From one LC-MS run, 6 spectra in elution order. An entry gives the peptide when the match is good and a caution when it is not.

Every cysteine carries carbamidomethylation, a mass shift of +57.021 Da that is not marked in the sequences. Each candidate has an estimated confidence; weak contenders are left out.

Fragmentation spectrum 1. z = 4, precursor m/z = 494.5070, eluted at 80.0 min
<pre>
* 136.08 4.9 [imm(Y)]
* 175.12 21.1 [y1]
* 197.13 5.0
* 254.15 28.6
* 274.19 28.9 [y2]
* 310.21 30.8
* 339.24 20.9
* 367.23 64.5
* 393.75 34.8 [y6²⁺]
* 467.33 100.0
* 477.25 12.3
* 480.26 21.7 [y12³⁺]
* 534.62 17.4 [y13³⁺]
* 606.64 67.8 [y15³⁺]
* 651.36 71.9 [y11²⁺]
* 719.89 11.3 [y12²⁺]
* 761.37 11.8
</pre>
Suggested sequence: GVTDYHSLDAEKRVEVR as its M+1 isotope
Certainty: highly likely, 90%
Modified residues: none
Taxon: Pseudomonas putida

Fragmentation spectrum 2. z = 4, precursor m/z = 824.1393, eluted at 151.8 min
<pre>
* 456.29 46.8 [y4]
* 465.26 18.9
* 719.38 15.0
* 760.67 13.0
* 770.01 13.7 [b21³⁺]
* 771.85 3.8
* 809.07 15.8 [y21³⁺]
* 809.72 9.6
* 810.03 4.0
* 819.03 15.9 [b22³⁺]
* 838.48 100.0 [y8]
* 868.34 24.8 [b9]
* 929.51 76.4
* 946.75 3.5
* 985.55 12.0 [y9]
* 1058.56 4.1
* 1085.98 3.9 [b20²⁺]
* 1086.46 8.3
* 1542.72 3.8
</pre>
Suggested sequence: AGPHSTSDDPSKYRPADDWSHFPLGDPIAR as its M+1 isotope
Certainty: about even, 60%
Alternatives: other (about even, 40%)

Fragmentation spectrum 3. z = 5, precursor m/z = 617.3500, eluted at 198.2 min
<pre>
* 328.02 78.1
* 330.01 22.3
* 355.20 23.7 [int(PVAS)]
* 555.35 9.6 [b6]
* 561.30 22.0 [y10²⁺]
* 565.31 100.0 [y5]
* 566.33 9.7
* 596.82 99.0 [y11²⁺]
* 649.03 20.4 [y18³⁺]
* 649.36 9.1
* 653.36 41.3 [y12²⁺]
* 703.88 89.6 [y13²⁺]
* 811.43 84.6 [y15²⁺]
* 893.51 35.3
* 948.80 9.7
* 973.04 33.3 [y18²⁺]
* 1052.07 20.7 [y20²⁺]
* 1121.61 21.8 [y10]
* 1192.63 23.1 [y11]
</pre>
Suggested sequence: AILSVAVEPVASPLISQTLAGEELKPSPHK as its M+1 isotope
Certainty: highly likely, 90%
Modified residues: none
Taxon: Pseudomonas putida

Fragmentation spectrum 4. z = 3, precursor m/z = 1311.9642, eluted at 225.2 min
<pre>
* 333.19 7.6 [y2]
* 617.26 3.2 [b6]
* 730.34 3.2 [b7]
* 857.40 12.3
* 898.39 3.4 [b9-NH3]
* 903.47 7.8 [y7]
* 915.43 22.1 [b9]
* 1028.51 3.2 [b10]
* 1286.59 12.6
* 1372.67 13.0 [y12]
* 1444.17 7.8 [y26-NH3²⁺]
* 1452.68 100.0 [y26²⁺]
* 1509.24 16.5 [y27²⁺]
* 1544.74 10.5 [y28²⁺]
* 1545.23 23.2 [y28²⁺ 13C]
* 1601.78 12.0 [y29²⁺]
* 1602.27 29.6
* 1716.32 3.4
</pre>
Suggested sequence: AGMLEDLNALPSGSIVVLHACCHNPTGVDLNLDDWK as its M+2 isotope
Certainty: about even, 60%
Alternatives: other (about even, 40%)

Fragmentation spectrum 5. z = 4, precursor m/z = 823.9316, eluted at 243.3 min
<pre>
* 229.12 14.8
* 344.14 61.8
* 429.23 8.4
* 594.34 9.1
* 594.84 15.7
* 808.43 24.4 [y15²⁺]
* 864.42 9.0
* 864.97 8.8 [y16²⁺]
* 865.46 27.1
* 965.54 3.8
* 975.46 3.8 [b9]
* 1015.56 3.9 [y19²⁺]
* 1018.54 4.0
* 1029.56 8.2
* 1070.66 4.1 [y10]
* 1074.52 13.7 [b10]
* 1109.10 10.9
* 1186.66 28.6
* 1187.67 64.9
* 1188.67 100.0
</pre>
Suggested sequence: LAGYAEQNQVWTSLIGMGYHGTITPTVILR as its M+3 isotope
Certainty: about even, 60%
Alternatives: other (about even, 40%)

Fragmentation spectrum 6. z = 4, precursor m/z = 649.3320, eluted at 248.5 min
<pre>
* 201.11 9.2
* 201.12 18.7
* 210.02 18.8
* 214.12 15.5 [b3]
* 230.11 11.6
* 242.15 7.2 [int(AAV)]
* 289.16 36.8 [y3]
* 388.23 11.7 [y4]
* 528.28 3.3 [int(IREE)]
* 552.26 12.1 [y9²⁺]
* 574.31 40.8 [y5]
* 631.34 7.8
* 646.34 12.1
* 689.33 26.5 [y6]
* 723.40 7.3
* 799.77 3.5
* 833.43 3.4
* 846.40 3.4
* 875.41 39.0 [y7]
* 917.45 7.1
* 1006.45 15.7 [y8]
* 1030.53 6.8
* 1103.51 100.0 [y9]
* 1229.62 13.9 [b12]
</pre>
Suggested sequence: AAAVAFGIREENIFPMWDWVGGR as its M+2 isotope
Certainty: highly likely, 90%
Modified residues: none

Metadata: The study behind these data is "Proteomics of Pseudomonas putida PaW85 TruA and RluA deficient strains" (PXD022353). Organism of origin: Pseudomonas putida KT2440. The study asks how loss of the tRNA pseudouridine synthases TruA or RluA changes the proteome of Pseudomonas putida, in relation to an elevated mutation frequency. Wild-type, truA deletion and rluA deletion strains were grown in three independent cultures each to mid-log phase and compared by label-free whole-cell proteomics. Experimental condition: strain: PaW85 (KT2440 isogenic); material: whole cells; genotype: rluA deletion; medium: M9 glucose + casamino acids; time: mid-log phase. Digestion protease: trypsin. Measured on LTQ Orbitrap XL.